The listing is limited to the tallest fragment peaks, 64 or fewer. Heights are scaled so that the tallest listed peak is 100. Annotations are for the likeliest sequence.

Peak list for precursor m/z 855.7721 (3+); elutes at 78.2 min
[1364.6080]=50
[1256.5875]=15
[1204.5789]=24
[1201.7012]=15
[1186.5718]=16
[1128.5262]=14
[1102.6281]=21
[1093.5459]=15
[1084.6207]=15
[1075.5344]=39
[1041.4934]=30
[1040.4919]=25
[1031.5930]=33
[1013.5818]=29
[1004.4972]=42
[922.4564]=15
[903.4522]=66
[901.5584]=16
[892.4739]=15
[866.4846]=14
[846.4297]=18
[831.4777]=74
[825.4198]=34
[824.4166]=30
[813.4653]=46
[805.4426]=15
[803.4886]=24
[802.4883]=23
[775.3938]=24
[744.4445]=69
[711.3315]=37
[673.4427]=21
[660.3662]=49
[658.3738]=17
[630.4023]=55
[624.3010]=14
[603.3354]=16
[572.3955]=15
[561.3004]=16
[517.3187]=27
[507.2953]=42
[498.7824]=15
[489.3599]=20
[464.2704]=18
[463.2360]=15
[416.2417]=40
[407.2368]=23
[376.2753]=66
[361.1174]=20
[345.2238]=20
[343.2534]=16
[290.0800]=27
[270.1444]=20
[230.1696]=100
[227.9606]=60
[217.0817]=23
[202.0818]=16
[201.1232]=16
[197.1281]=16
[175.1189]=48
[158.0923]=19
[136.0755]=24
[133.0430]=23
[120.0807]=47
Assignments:
  230.1696 cleaved tag
  831.4777 b6
  744.4445 b5
  903.4522 y9
  630.4023 b4
  1364.6080 y13
  660.3662 y6
  175.1189 y1
  813.4653 b6-H2O
  1004.4972 y10
  1075.5344 y11
  1031.5930 b8
  1013.5818 b8-H2O
  290.0800 int(C(cam)E)
  517.3187 b3
  775.3938 y7
  1204.5789 y12
  217.0817 int(SE)
  133.0430 Imm-C(cam)
  1102.6281 b9
  345.2238 y3
  361.1174 int(C(cam)EA)
  158.0923 y1-NH3
  846.4297 y8
  561.3004 y5
  343.2534 b1
  201.1232 int(SI)
  1186.5718 y12-H2O
  202.0818 int(NS)
  1201.7012 b10
  1084.6207 b9-H2O
Proposed peptides:
1. (tmt)-ISSINSLSAVC(cam)EATGADVSEVAR (confidence 99%)
Formula: C103[13C]4H182N29[15N]O40S
Calculated mass: 2564.2955 Da
Backbone bonds with an ion: 18 of 22
Taxon: Drosophila melanogaster
Precursor neutral mass: 2564.294 Da

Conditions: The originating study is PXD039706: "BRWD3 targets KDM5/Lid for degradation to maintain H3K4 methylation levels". Organism: Drosophila melanogaster. Conditions of this sample: material: embryos; time: 18-24 h after egg laying; extract: anti-HA immunoprecipitation; mixed conditions: BRWD3-HA IP and Oregon-R control IP, 3 replicates each. The enzyme used for digestion was trypsin. Tandem mass spectra were obtained on Orbitrap Fusion by means of HCD fragmentation.